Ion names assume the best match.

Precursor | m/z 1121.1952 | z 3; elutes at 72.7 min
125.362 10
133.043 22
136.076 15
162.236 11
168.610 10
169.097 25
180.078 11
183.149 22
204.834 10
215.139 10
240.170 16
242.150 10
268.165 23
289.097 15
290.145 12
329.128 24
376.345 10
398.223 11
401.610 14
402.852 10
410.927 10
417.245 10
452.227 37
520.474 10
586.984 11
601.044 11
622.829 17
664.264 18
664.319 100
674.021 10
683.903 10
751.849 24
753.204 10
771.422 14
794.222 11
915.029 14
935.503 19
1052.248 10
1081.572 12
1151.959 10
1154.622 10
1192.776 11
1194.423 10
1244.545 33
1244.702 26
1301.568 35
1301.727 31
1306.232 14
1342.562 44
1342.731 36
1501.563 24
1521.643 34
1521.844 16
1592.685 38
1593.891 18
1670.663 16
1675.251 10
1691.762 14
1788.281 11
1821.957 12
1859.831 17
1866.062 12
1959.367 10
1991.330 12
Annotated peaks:
  452.227 y3
  622.829 y10^2+
  133.043 imm. C(cam)
  136.076 imm. Y
Possible identities:
1. [Acetyl]-EIC[Carbamidomethyl]SKYIYDQC[Carbamidomethyl]PAVAGYGPIEQLPDYNR (confidence 60%)

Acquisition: The sample analysed here came from Homo sapiens. Experimental condition: clinical group: histologically normal; time: adult; material: colon; extract: SDS-PAGE gel protein fractionation; method: gel fractionation, LTQ Orbitrap Elite; fraction: 15. The sample was digested using trypsin. The peptide ions were fragmented by HCD.